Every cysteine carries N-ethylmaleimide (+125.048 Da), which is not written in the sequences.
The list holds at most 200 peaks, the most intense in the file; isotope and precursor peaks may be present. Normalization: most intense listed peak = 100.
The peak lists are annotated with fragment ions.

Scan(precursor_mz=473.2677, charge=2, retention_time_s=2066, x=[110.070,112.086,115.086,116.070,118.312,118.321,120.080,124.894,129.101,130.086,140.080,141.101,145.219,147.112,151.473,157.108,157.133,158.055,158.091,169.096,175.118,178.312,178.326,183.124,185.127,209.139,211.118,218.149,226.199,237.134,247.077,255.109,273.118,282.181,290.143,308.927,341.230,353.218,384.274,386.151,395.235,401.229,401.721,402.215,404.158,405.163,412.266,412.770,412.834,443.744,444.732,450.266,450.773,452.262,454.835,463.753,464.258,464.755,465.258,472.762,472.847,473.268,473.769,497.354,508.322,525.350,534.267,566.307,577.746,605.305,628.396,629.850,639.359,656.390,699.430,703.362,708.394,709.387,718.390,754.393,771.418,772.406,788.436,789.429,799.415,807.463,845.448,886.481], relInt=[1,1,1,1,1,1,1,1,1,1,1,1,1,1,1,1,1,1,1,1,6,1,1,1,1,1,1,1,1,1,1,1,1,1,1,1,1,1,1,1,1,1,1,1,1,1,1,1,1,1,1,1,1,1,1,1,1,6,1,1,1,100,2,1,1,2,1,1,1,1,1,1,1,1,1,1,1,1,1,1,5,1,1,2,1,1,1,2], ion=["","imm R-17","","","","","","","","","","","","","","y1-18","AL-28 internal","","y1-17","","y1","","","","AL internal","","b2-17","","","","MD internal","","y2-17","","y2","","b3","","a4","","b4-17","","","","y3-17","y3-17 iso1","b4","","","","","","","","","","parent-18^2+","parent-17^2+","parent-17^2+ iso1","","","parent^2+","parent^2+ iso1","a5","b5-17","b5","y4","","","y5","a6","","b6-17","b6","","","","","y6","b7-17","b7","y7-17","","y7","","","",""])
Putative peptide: RALALMDR - very strong, 99%
Modified residues: none
Molecular formula: C39H72N14O11S
Theoretical neutral mass: 944.5226 Da
Precursor mass error: -1.8 ppm
Cleavages seen: 7 of 7
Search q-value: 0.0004
Measured neutral mass: 944.521 Da

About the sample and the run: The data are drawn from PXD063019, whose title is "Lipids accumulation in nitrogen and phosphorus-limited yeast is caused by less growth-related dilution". Species listed for the study: Yarrowia lipolytica and Rhodotorula toruloides. Sample details: strain: IFO0880; material: cells; method: label-free data-dependent acquisition, Orbitrap Fusion Lumos. The digesting enzyme was trypsin. Ions fragmented via HCD.